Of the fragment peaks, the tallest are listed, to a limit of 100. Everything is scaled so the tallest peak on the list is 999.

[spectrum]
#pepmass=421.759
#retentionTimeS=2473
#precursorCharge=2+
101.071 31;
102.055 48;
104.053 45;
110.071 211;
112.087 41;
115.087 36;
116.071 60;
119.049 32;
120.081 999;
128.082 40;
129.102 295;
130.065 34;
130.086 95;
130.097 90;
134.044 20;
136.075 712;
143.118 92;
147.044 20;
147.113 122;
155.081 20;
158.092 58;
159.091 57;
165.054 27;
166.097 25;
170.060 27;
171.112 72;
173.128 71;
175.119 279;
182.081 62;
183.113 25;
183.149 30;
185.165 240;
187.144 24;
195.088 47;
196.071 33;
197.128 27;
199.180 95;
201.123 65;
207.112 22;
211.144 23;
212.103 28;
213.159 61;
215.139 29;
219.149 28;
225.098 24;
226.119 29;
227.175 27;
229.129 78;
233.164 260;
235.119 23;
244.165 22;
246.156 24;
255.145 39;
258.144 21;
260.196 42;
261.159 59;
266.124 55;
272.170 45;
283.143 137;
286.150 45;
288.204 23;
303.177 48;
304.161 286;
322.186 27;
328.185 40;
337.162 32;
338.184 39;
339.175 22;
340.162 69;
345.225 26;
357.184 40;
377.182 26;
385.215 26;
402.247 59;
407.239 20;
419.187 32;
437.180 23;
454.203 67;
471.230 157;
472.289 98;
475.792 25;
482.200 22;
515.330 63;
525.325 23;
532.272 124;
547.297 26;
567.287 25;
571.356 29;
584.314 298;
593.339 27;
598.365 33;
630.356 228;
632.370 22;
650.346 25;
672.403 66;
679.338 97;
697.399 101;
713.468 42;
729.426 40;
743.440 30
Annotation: 175.119 y1+ +R; 246.156 y2+ +A; 303.177 y3+ +G; 402.247 y4+ +V; 515.330 y5+ +I; 630.356 y6+ +D; 729.426 y7+ +V; 213.159 b2+ +LV; 328.185 b3+ +D; 158.092 y1-NH3+; 229.129 y2-NH3+; 286.150 y3-NH3+; 385.215 y4-NH3+; 185.165 a2+; 112.087 Imm-R-NH3
Leading candidate: LVDIVGAR 0.99
Mods: none | Elemental formula: C37H67N11O11 | Calculated monoisotopic mass: 841.5022 Da | Explained intensity: 17% | Bonds covered: 7 of 7 | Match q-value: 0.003 | Measured neutral mass: 841.503 Da

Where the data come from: Species of origin: Drosophila melanogaster. For digestion, trypsin was used. Instrument and fragmentation method: Q Exactive, HCD.